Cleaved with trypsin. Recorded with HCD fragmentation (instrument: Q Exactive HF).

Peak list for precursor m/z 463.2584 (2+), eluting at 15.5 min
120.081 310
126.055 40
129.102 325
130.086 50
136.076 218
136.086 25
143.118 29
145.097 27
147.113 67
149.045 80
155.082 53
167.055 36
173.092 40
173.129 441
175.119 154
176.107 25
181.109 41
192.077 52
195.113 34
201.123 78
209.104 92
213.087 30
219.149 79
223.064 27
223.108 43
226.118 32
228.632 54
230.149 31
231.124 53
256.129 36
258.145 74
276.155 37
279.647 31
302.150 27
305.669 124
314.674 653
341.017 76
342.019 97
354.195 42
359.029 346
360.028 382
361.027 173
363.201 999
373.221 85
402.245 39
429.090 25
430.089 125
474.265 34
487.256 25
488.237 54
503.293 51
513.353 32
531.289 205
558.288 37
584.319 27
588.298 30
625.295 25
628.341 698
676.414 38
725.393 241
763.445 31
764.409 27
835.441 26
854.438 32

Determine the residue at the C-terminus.
R = arginine.

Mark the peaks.
363.201: y7++, 628.341: y6+, 314.674: y6++, 173.129: a2+, 725.393: y7+, 531.289: y5+, 175.119: y1+, 305.669: y6-H2O++, 373.221: y3+, 201.123: b2+, 228.632: y4-H2O++, 155.082: internal-PG, 354.195: y7-H2O++, 256.129: internal-PGT, 195.113: internal-PP, 474.265: y4+

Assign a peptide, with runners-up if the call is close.
SLPPGTPTR
Assignment confidence: very high, 99%
Other candidates: -